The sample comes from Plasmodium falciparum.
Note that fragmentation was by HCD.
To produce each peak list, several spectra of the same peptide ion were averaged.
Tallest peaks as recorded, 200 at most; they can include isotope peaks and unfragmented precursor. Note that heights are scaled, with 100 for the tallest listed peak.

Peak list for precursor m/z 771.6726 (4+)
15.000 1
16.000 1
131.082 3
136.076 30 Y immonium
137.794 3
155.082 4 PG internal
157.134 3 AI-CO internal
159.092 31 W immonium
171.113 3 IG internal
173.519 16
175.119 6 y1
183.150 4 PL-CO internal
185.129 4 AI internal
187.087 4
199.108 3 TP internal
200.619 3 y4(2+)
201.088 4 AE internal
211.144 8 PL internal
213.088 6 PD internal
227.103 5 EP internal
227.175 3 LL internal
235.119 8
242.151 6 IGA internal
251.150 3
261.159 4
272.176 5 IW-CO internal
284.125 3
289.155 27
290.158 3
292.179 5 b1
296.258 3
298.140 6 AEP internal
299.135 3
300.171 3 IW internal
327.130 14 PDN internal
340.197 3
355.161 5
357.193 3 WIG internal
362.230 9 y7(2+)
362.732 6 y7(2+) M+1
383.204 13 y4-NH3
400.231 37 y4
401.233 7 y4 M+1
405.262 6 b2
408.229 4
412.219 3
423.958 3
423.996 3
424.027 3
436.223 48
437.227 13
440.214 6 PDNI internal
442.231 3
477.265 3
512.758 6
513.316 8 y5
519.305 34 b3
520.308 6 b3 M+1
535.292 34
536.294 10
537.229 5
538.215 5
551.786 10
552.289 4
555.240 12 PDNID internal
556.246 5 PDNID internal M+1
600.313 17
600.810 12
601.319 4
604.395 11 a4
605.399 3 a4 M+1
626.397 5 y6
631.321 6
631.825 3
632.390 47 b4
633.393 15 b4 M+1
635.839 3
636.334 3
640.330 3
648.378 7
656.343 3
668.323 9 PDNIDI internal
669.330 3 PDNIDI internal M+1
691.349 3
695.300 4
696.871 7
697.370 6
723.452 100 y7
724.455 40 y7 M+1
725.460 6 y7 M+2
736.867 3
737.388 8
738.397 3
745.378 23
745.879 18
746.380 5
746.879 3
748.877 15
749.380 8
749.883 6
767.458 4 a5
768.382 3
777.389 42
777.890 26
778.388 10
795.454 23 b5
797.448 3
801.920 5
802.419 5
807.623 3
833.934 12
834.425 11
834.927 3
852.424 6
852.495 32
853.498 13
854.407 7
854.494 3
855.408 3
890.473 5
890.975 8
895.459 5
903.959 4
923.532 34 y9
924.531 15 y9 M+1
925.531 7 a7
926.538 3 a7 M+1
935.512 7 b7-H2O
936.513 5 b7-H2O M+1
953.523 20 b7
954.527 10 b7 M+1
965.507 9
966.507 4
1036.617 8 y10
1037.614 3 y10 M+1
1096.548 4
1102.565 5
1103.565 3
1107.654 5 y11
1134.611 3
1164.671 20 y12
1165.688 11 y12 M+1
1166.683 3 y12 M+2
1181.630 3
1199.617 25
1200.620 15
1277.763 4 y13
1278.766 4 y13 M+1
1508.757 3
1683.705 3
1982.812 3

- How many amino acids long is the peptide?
  The peptide has 27 residues.

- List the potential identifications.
  (itraq4)-FLNLYGTPDNIDIWIGAIAEPLLPGAR, almost certain, 99%

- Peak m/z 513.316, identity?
  Assignment for m/z 513.316: y5, i.e. the last 5 residues (LPGAR), charge 1+.

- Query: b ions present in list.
  b1, b2, b3, b4, b5 and b7.